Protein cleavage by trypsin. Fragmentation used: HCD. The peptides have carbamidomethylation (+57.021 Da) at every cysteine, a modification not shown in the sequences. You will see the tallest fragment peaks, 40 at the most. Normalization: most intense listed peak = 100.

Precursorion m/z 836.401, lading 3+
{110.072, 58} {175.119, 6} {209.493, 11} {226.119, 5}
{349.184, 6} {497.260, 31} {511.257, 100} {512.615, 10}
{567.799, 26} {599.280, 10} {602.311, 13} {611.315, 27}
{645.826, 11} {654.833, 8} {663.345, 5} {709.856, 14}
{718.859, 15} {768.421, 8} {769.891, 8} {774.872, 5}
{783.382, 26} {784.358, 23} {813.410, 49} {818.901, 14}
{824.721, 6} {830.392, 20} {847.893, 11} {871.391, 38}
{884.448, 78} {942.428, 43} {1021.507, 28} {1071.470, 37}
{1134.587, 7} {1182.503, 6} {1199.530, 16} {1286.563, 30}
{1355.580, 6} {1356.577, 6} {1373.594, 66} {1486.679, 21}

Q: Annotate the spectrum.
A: y1 175.119, y3 349.184, y5 599.280, y7 784.358, y8 871.391, y9 942.428, y10 1071.470, y11 1199.530, y12 1286.563, y13 1373.594, y14 1486.679, y16²⁺ 847.893, b7 813.410, b8 884.448, b9 1021.507, b9²⁺ 511.257, b10 1134.587, b10²⁺ 567.799, b11²⁺ 611.315, b12²⁺ 654.833, b13²⁺ 718.859, b14²⁺ 783.382, b15²⁺ 818.901, y11-NH3 1182.503, y13-H2O 1355.580, y13-NH3 1356.577, b11-H2O²⁺ 602.311, b12-H2O²⁺ 645.826, b13-H2O²⁺ 709.856, b14-NH3²⁺ 774.872, p-H2O³⁺ 830.392, imm(H) 110.072

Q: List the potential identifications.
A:
1. RLLEGEDAHLSSQQ[Deamidated]ASGQSYSSR | very strong, 99%

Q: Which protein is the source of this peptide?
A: Keratin, type I cytoskeletal 16 (KRT16, P08779), residues 419 to 441.

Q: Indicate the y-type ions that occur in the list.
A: y1, y3, y5, y7, y8, y9, y10, y11, y12, y13, y14 and y16.

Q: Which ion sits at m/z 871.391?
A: m/z: 871.391 | Ion: y8 | Description: the last 8 residues (SGQSYSSR), charge 1+